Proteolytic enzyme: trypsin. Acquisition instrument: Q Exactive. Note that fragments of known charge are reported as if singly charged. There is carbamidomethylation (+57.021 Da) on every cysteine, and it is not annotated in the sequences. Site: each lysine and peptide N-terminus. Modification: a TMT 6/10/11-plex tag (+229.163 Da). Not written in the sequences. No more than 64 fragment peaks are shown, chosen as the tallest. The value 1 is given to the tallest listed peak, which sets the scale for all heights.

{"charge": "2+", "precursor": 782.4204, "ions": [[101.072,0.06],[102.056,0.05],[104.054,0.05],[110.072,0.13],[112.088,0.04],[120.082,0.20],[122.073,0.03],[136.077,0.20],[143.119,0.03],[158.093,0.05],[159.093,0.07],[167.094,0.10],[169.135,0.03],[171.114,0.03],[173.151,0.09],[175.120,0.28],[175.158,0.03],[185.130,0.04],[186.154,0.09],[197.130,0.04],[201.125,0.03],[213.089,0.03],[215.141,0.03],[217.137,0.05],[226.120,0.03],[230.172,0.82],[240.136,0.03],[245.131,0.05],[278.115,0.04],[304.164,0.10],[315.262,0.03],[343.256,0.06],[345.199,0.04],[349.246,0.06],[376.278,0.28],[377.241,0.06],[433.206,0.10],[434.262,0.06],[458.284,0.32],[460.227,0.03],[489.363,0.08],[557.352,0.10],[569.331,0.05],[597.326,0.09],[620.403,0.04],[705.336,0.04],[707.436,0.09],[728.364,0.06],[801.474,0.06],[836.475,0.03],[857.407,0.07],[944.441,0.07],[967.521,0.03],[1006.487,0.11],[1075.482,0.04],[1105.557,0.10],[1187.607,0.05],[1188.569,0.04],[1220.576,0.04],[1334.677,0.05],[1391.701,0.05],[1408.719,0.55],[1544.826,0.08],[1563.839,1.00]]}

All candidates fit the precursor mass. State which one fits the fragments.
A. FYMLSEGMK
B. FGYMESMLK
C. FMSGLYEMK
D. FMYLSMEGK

Select B (FGYMESMLK). Totals of matched b and y ions: 4 for A, 15 for B, 4 for C and 4 for D.

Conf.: secure
What each peak is: 102.056 = E immonium, 104.054 = M immonium, 120.082 = F immonium, 136.077 = Y immonium, 230.172 = tag ion, 349.246 = a(1), 376.278 = y(1), 377.241 = b(1), 434.262 = b(2), 489.363 = y(2), 569.331 = a(3), 597.326 = b(3), 620.403 = y(3), 707.436 = y(4), 728.364 = b(4), 836.475 = y(5), 857.407 = b(5), 944.441 = b(6), 967.521 = y(6), 1075.482 = b(7), 1187.607 = y(8), 1188.569 = b(8), 1563.839 = precursor